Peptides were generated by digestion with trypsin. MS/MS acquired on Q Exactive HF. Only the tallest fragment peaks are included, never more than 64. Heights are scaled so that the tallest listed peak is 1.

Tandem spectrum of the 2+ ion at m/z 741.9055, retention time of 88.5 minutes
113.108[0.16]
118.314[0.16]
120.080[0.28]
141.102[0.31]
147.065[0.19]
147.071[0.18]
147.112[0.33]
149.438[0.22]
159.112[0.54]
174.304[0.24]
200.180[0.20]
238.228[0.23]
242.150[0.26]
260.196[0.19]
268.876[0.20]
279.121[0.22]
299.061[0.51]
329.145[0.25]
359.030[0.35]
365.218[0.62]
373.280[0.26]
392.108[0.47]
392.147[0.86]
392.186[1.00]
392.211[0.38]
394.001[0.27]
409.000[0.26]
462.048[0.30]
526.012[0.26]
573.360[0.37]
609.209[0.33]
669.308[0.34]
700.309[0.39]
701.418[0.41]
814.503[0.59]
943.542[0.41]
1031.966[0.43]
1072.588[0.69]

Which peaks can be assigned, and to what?
| m/z | ion |
|---|---|
| 147.112 | y1 |
| 260.196 | y2 |
| 329.145 | int QEA |
| 373.280 | y3 |
| 573.360 | y5 |
| 669.308 | b6 |
| 701.418 | y6 |
| 814.503 | y7 |
| 943.542 | y8 |
| 1072.588 | y9 |

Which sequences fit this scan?
(pyro)-QISVEELQEALLK - 0.99

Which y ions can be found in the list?
y1, y2, y3, y5, y6, y7, y8 and y9.